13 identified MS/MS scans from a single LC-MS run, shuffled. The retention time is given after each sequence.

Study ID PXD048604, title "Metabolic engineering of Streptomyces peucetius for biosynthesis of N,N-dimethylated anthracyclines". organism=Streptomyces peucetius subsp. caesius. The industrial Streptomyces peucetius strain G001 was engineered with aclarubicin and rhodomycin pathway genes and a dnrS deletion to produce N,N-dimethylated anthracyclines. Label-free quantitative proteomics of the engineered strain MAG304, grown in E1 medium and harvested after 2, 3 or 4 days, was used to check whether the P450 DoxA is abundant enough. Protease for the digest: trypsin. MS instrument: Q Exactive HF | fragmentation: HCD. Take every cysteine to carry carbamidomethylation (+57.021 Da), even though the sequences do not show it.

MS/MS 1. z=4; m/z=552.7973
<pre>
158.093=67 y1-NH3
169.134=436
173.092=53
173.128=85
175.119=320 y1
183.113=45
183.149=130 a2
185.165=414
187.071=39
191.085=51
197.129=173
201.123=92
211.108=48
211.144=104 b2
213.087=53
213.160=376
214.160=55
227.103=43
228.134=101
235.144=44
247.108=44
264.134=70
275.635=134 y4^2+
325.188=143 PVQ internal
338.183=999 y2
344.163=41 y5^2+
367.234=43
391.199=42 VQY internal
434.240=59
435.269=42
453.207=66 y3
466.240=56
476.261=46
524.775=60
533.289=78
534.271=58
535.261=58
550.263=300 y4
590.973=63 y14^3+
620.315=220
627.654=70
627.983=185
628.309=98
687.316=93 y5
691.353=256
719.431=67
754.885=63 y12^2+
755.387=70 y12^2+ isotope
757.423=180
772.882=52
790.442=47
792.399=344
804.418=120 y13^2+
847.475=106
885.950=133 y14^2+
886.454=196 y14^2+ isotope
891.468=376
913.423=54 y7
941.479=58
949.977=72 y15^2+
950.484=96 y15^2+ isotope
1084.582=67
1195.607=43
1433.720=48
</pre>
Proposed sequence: LPVQYVIRPQTPEHPDYR (99%)
Retention time: 39.5 min

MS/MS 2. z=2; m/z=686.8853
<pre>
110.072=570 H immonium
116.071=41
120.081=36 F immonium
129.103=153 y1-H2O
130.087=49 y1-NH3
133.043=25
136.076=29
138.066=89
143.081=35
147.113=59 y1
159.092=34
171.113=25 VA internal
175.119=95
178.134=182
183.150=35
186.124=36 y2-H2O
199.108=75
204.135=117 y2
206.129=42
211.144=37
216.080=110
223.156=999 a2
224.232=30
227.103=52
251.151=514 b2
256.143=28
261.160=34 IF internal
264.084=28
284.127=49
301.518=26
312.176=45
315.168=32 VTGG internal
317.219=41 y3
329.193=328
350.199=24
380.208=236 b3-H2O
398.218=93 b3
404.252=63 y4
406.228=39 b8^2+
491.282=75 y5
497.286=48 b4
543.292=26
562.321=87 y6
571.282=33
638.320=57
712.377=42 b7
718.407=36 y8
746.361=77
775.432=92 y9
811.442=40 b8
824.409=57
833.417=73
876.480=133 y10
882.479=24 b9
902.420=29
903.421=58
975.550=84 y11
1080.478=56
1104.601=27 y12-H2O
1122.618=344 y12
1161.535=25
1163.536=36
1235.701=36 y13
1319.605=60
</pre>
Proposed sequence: HIFVTGGVASSLGK (99%)
Retention time: 37.8 min

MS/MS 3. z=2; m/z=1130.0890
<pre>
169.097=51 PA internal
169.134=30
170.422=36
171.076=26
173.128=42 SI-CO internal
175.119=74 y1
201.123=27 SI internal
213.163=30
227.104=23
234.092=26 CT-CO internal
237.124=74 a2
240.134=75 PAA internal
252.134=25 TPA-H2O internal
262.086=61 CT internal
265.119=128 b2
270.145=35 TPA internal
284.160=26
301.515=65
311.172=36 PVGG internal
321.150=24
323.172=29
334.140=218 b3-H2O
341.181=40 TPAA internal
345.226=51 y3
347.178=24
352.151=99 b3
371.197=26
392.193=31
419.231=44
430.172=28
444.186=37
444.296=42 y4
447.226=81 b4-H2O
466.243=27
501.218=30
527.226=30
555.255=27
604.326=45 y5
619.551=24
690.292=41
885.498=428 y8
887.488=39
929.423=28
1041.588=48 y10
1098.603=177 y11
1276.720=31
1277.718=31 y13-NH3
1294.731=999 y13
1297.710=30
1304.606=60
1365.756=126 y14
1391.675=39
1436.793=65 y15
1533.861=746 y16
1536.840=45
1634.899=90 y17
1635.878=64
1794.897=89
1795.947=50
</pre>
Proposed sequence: TYSICTPAAPVGGVPALCVGIR (99%)
Retention time: 58.4 min

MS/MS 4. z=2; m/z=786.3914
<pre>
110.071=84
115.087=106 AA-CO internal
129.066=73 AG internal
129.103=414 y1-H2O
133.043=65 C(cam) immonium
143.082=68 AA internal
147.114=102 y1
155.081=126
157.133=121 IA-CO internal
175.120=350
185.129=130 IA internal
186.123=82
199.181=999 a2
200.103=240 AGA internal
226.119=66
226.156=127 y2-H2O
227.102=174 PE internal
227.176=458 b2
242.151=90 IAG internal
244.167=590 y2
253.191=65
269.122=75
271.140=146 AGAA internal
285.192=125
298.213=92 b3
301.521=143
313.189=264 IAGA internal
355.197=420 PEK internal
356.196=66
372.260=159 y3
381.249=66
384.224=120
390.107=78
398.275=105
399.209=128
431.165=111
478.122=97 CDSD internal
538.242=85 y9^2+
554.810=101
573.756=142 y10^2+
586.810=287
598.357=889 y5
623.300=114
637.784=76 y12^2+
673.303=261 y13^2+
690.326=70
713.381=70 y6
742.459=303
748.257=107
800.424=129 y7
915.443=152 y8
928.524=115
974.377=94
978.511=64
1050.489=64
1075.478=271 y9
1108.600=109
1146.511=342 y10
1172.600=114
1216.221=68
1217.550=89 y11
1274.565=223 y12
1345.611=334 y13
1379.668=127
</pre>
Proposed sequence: LIAGAACDSDPEKPK (99%)
Retention time: 23.3 min

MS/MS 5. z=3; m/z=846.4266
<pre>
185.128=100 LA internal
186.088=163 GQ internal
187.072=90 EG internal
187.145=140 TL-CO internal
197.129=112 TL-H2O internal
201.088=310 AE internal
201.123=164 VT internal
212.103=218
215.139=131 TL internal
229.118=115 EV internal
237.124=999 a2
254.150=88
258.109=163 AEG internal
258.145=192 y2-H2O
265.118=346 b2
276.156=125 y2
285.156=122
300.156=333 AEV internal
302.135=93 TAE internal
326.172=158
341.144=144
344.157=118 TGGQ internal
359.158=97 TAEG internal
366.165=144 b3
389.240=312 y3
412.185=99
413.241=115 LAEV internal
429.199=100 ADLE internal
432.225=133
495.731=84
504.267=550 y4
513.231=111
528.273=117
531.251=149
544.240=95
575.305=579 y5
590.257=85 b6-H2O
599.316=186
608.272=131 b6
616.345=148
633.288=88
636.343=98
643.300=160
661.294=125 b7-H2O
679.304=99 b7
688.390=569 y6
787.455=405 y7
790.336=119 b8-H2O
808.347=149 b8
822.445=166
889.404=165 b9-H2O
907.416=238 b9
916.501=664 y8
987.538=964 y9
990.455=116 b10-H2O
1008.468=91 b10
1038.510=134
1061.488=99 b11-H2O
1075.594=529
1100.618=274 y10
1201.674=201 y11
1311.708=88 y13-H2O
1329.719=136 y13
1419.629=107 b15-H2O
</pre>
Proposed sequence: TYTGGQAEVTAEGATLAEVIADLEK (99%)
Retention time: 67.0 min

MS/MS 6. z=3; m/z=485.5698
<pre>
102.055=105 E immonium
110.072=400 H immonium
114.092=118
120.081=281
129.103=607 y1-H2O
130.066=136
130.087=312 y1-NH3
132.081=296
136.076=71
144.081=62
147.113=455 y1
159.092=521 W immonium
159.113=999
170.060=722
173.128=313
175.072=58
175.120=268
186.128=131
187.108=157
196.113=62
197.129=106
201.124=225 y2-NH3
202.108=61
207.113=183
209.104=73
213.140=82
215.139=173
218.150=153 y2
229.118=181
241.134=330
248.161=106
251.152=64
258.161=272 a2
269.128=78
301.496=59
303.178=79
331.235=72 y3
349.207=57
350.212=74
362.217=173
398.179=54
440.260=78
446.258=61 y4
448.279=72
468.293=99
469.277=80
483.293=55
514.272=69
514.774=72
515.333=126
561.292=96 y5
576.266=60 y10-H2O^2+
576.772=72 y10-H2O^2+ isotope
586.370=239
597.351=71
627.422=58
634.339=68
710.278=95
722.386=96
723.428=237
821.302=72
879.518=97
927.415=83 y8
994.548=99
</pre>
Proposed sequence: WVEIDNHDDLAK (99%)
Retention time: 35.4 min

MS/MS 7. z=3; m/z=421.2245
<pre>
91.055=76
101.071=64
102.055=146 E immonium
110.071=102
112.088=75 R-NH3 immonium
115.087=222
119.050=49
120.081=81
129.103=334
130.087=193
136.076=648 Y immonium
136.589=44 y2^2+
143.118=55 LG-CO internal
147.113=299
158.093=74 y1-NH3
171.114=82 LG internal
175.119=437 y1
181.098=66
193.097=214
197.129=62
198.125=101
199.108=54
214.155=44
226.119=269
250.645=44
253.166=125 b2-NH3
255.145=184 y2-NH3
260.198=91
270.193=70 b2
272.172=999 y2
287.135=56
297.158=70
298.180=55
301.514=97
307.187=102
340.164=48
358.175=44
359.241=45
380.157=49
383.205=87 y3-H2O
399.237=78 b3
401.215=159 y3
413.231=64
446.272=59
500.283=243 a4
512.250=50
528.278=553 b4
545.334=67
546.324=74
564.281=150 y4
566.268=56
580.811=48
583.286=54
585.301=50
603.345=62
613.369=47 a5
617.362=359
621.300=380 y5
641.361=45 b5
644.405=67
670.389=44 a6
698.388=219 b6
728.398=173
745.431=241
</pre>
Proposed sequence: IREELGYEPR (99%)
Retention time: 27.8 min

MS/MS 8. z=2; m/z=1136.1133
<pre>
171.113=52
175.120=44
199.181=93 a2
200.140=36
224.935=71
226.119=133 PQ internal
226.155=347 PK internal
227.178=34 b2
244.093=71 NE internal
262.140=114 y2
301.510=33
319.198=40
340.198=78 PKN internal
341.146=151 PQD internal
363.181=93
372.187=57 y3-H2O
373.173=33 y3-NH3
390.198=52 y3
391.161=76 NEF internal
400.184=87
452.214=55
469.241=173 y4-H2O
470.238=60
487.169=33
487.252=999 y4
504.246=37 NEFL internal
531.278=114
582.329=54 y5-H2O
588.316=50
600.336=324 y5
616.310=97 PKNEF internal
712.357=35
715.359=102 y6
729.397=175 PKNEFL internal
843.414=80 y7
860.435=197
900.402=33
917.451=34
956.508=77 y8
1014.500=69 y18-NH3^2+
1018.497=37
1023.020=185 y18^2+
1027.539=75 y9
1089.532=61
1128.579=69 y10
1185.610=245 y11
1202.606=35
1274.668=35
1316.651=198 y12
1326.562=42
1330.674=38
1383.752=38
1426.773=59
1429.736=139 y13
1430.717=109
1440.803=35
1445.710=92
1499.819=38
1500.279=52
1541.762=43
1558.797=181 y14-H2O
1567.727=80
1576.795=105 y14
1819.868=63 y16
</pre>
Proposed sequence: LIPKNEFLMGTALQDLPQDK (99%)
Retention time: 55.9 min

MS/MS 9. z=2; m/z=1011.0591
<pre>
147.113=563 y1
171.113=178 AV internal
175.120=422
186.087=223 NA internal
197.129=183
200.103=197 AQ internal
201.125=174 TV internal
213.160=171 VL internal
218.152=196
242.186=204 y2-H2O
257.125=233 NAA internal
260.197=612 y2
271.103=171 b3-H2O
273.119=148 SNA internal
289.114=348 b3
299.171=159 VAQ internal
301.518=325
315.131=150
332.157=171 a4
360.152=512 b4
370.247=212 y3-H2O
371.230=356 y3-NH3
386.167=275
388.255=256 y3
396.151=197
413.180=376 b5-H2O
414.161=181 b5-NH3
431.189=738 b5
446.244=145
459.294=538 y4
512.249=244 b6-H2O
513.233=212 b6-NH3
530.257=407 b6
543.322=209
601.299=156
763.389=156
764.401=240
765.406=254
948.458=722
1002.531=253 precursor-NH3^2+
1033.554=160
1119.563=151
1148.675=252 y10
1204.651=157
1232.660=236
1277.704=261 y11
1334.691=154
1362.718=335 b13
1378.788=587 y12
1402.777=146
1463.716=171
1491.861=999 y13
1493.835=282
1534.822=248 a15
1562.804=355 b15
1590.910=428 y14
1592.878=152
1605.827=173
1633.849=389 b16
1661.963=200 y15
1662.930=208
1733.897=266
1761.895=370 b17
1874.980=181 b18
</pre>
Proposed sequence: SSNAAVLTEYRGLTVAQLK (99%)
Retention time: 48.4 min

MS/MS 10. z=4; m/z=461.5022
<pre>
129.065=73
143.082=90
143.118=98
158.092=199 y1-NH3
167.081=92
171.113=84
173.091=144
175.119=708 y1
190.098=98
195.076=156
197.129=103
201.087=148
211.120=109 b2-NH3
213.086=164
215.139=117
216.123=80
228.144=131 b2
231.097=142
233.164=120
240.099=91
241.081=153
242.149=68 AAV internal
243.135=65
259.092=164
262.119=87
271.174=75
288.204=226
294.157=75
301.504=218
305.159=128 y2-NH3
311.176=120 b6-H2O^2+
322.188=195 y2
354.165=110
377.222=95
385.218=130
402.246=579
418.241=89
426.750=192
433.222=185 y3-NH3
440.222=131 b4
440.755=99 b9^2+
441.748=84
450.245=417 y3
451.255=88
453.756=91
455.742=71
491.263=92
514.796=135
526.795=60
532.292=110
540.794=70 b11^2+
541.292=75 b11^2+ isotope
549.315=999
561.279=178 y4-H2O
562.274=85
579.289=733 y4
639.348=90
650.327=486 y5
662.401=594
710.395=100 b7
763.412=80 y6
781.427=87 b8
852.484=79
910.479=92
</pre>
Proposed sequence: ARPDKAAAVAELAEQFR (99%)
Retention time: 44.4 min

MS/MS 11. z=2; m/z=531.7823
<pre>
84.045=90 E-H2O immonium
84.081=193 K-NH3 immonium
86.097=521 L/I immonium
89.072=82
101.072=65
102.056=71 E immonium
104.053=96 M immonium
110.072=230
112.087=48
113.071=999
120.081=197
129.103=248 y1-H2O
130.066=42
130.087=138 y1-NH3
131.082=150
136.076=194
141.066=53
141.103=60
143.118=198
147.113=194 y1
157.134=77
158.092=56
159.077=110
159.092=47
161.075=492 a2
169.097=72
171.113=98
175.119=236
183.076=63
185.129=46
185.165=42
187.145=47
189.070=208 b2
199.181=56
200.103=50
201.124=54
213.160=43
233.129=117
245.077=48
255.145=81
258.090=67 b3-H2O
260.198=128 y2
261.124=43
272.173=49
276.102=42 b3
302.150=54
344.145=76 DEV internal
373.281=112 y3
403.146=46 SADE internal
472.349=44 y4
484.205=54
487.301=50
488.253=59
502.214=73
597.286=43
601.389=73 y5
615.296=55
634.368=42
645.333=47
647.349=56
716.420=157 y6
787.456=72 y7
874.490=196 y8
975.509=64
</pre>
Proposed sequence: GMSADEVLLK (99%)
Retention time: 40.2 min

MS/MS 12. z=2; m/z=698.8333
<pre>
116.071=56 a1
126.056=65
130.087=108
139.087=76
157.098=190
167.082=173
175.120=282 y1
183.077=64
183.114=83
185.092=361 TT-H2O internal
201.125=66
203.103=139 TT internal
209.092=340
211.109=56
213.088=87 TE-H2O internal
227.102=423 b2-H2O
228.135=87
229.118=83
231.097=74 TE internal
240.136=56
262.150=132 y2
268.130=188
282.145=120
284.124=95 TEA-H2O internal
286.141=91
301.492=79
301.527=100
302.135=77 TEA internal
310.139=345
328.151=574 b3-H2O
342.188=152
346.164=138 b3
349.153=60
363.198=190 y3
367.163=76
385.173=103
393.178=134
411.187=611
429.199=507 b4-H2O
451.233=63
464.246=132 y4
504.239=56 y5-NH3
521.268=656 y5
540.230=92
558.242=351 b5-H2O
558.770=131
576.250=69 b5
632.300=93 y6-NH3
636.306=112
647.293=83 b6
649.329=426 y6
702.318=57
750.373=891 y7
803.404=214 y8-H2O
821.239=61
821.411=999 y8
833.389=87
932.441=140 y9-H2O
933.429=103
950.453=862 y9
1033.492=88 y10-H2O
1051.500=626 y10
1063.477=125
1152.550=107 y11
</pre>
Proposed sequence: [Acetyl]-TTTTEATQGTTSR (99%)
Retention time: 19.4 min

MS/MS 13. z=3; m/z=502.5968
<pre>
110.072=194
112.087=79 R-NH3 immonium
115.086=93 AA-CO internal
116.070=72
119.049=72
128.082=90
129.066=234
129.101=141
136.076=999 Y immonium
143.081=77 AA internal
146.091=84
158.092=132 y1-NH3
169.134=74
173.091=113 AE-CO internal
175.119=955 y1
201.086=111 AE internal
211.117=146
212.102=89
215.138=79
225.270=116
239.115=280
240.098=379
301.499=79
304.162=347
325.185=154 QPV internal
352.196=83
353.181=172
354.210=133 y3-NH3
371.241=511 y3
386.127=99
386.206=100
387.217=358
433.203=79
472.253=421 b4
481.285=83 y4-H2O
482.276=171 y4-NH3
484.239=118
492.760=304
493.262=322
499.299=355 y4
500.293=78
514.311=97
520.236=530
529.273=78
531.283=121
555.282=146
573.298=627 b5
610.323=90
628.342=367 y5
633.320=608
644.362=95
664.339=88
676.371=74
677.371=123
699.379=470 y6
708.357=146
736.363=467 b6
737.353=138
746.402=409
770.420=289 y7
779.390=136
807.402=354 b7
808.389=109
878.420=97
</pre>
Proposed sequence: RVTDTYAAEQPVR (99%)
Probably co-isolated: QQILSEER, charge 2, m/z 501.77; its peaks: y2 (304.162) | y3 (433.203) | y4 (520.236) | y5 (633.320) | y6 (746.402)
Retention time: 24.5 min